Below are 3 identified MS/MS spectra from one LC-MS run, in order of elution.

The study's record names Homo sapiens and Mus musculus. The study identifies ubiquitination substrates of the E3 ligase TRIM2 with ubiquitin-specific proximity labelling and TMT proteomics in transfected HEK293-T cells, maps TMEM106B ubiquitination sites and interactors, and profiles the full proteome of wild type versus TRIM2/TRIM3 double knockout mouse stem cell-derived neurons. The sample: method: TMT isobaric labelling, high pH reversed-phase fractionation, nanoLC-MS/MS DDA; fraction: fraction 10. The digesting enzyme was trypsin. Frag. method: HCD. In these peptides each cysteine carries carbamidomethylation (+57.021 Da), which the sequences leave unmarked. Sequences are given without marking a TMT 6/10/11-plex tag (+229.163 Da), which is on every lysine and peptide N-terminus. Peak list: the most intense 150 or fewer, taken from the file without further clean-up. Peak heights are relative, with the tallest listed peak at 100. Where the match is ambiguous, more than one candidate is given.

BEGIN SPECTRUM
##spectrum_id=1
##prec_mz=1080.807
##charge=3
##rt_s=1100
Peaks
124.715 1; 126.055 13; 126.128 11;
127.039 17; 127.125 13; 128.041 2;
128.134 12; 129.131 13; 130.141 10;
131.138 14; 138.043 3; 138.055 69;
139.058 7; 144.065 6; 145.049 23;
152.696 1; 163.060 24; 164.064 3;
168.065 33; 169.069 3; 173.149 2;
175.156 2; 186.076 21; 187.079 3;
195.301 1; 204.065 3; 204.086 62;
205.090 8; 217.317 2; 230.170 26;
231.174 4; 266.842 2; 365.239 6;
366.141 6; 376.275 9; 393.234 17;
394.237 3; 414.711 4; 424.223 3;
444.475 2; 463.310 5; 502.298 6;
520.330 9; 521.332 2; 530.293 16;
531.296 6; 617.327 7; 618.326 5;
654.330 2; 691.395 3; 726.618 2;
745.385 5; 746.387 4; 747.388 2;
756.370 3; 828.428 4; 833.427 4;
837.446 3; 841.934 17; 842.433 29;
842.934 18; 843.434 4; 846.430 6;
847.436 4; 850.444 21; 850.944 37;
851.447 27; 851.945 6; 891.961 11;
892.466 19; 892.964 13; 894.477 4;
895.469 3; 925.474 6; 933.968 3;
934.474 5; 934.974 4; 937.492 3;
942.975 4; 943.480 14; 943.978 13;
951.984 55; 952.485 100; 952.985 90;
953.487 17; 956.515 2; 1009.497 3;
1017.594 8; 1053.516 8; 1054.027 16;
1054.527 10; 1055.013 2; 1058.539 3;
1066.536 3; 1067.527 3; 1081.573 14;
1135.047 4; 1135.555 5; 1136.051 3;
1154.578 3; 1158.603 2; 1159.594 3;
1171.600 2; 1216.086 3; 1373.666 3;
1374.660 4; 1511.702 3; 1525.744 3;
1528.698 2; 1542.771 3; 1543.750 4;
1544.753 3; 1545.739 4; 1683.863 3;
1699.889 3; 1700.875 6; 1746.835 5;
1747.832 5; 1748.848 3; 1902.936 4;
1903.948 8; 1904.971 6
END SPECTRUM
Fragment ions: 376.275 [y1], 463.310 [y2], 520.330 [y3], 691.395 [y5], 654.330 [y10(2+)], 393.234 [b1], 530.293 [b2], 617.327 [b3], 745.385 [b4], 846.430 [b5], 1009.497 [b6], 937.492 [y7-H2O], 828.428 [b5-H2O], 414.711 [b5-H2O(2+)], 365.239 [a1], 502.298 [a2], 138.055 [HexNAc fragment oxonium], 144.065 [HexNAc fragment oxonium], 168.065 [HexNAc-2H2O oxonium], 186.076 [HexNAc-H2O oxonium], 204.086 [HexNAc oxonium], 366.141 [HexHexNAc oxonium], 850.444 [Y0(2+)], 951.984 [Y1(2+)], 1053.516 [Y2(2+)], 1699.889 [Y0], 230.170 [whole tag], 126.128 [reporter], 127.125 [reporter], 128.134 [reporter], 129.131 [reporter], 130.141 [reporter], 131.138 [reporter], 139.058 [HexNAc fragment oxonium+i], 169.069 [HexNAc-2H2O oxonium+i], 187.079 [HexNAc-H2O oxonium+i], 205.090 [HexNAc oxonium+i], 231.174 [whole tag+i], 394.237 [b1+i], 521.332 [y3+i], 531.296 [b2+i], 618.326 [b3+i], 746.387 [b4+i], 747.388 [b4+2i], 847.436 [b5+i], 850.944 [Y0(2+)+i], 851.447 [Y0(2+)+2i], 851.945 [Y0(2+)+3i], 952.485 [Y1(2+)+i], 952.985 [Y1(2+)+2i], 953.487 [Y1(2+)+3i], 1054.027 [Y2(2+)+i], 1054.527 [Y2(2+)+2i]
Top hit: YHSQTYGN(+1540.53)GSK
Conf.: probable
Modifications: an N-glycan of composition HexNAc2Hex7 on N8 | Chemical formula: C127[13C]8H212N20[15N]2O68

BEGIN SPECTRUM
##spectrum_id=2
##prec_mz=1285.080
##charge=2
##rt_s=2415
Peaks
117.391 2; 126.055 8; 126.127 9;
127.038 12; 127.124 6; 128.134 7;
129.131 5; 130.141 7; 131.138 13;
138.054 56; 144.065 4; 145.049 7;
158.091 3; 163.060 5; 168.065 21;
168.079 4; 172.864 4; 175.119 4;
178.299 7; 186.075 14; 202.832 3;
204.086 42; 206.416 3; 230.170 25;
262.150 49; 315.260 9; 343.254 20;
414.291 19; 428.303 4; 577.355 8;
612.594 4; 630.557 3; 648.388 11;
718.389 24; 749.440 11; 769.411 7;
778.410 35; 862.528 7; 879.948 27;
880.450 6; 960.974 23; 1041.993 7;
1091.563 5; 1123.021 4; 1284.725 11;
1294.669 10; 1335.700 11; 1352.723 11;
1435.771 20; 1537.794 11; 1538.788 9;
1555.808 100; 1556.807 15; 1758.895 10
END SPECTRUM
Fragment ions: 175.119 [y1], 262.150 [y2], 343.254 [b1], 414.291 [b2], 577.355 [b3], 648.388 [b4], 749.440 [b5], 862.528 [b6], 158.091 [y1-NH3], 315.260 [a1], 138.054 [HexNAc fragment oxonium], 144.065 [HexNAc fragment oxonium], 168.065 [HexNAc-2H2O oxonium], 186.075 [HexNAc-H2O oxonium], 204.086 [HexNAc oxonium], 778.410 [Y1(2+)], 879.948 [Y2(2+)], 960.974 [Y3(2+)], 1123.021 [Y5(2+)], 1555.808 [Y1], 1758.895 [Y2], 230.170 [whole tag], 126.127 [reporter], 127.124 [reporter], 128.134 [reporter], 129.131 [reporter], 130.141 [reporter], 131.138 [reporter], 880.450 [Y2(2+)+i], 1556.807 [Y1+i]
Top hit: LAYATIN(+1216.42)DSR
Conf.: probable
Modifications: an N-glycan of composition HexNAc2Hex5 on N7 | Chemical formula: C102[13C]4H174N17[15N]O54

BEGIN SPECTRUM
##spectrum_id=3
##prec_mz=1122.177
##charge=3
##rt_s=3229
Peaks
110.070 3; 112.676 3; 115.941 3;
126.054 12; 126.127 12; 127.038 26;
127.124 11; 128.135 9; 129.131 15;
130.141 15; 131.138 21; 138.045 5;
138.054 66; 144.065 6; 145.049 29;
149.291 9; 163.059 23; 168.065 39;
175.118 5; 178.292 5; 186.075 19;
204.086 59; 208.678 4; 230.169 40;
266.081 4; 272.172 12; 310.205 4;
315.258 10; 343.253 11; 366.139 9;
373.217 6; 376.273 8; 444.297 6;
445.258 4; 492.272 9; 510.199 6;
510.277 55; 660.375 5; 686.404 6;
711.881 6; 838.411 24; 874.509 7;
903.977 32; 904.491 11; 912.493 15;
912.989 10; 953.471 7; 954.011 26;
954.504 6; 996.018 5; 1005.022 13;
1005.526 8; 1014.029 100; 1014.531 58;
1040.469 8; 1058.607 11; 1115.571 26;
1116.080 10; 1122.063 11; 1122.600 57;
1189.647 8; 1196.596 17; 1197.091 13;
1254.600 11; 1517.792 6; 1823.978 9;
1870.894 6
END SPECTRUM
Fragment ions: 175.118 [y1], 272.172 [y2], 373.217 [y3], 510.277 [y4], 838.411 [y7], 1040.469 [y9], 1254.600 [y11], 343.253 [b1], 315.258 [a1], 138.054 [HexNAc fragment oxonium], 144.065 [HexNAc fragment oxonium], 168.065 [HexNAc-2H2O oxonium], 186.075 [HexNAc-H2O oxonium], 204.086 [HexNAc oxonium], 366.139 [HexHexNAc oxonium], 912.493 [Y0(2+)], 1014.029 [Y1(2+)], 1115.571 [Y2(2+)], 1196.596 [Y3(2+)], 1823.978 [Y0], 110.070 [H immonium], 230.169 [whole tag], 126.127 [reporter], 127.124 [reporter], 128.135 [reporter], 129.131 [reporter], 130.141 [reporter], 131.138 [reporter], 912.989 [Y0(2+)+i], 1014.531 [Y1(2+)+i], 1116.080 [Y2(2+)+i], 1197.091 [Y3(2+)+i]
Top hit: IN(+1540.53)ITISDVNDHTPR
Conf.: probable
Modifications: an N-glycan of composition HexNAc2Hex7 on N2 | Chemical formula: C133[13C]4H227N24[15N]O71